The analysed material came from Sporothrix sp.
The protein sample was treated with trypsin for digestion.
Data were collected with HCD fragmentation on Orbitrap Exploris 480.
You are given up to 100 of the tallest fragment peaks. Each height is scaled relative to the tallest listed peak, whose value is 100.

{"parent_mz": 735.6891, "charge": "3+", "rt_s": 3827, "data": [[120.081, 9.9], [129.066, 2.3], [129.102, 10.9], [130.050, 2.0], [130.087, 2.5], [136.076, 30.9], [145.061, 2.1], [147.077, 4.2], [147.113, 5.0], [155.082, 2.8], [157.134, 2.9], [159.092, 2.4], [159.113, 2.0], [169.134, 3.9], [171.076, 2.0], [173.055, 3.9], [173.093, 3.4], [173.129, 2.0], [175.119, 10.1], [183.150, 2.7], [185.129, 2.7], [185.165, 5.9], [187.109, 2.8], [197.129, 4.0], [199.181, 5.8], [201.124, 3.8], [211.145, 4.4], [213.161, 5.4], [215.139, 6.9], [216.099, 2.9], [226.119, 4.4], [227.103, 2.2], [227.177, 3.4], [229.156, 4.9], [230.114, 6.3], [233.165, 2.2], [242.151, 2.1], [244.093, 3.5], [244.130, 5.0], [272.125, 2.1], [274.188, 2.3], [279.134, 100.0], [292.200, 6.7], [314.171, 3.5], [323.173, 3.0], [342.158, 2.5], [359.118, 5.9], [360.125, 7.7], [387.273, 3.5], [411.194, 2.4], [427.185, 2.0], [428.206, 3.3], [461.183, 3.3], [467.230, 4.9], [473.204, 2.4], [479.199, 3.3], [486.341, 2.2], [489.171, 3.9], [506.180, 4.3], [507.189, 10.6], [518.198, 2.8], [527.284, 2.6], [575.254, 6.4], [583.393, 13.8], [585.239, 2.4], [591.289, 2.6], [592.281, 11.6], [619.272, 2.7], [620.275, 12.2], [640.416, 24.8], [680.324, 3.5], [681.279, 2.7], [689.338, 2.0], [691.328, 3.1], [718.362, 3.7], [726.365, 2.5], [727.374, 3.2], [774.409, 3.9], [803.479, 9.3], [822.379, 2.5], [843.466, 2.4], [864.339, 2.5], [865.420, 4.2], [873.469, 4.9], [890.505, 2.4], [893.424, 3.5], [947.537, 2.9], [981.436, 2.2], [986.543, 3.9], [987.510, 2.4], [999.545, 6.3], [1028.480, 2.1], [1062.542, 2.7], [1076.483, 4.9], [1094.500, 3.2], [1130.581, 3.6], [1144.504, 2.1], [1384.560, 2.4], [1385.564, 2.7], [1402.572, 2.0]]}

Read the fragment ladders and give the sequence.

Converting the precursor at m/z 735.6891 (3+) to neutral mass gives 2204.045 Da.

y ladder from the C-terminus, baseline water + proton = 19.018:
y1 175.119: +156.101 = R
y2 274.188: +99.069 = V
y3 387.273: +113.085 = L/I
y4 486.341: +99.068 = V
y5 583.393: +97.052 = P
y6 640.416: +57.023 = G
y7 803.479: +163.063 = Y
y8 890.505: +87.026 = S
y9 947.537: +57.032 = G
The whole peptide (MH+) lies 1257.52 above the last y ion, matching residues not identified by this step

With a proton (1.007) as the starting point, the b ladder from the N-terminus reads:
b2 227.177: +226.170 = tentatively L/I + L/I
b ion 1028.480: +801.303 = residues not identified by this step
b ion 1402.572: +374.092 = residues not identified by this step

Across the two ladders, b 1028.480 to the complement of y 947.537: 230.04 = tentatively D + D

These steps get as far as [226.170 Da][801.303 Da][230.04 Da]GSYGPVLVR, leaving the gaps open. I and L are not distinguished.

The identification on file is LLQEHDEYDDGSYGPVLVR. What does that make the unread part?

226.170: LL, 226.168 by calculation
801.303: QEHDEY, 801.293 by calculation
230.04: DD, 230.054 by calculation
Peptide mass: 2204.039 Da (calculated).

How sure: 99%
Peak identities:
ion	m/z
y1	175.119
y2	274.188
y3	387.273
y4	486.341
y5	583.393
y5^2	292.200
y6	640.416
y7	803.479
y8	890.505
y9	947.537
b2	227.177
b8	1028.480
b12	1402.572
y17-17^2	981.436
b6-18	718.362
b12-18	1384.560
b12-17	1385.564
a2	199.181
immonium Y	136.076